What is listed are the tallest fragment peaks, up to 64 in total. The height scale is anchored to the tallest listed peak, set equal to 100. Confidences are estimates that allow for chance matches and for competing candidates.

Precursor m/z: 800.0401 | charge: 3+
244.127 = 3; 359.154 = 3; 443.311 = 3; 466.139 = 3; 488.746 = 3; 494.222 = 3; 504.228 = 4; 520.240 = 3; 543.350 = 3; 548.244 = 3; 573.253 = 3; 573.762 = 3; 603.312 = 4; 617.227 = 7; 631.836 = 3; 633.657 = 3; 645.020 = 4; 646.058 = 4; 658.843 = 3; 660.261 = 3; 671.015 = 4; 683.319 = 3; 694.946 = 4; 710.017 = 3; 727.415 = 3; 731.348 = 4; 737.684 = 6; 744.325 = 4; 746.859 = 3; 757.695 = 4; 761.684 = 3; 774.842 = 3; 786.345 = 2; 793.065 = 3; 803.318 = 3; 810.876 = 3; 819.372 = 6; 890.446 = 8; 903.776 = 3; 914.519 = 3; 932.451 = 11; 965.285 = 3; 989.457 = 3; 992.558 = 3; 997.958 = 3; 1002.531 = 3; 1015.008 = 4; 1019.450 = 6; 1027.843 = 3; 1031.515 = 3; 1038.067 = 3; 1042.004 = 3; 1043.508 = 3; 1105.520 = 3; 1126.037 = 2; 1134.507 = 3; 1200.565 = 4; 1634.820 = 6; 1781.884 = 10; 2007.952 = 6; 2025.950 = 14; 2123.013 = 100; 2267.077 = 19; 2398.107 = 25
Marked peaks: y2-H2O (244.127); b6 (617.227); y12 2+ (658.843); int. PEDFGN (660.261); b8-H2O (803.318); y7 (819.372); y8 (932.451); y9 (1031.515); y20 2+ (1105.520); y15 (1634.820); y16 (1781.884); y18-H2O (2007.952); y18 (2025.950); y19 (2123.013); y21 (2267.077); p (2398.107)
Ranked matches:
  MGSPEDFGNFITAVIHEGSFDK (fairly high, 90%)
PTMs: none; Mass error: +1.6 ppm; Intensity explained: 58%; Cleavages seen: 10 of 21; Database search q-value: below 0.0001; Observed mass: 2397.098 Da

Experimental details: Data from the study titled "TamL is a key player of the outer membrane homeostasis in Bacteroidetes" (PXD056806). The sample analysed here came from Flavobacterium johnsoniae. Sample conditions: medium: CYE medium. The digest was prepared with trypsin. Instrument of acquisition: timsTOF Pro.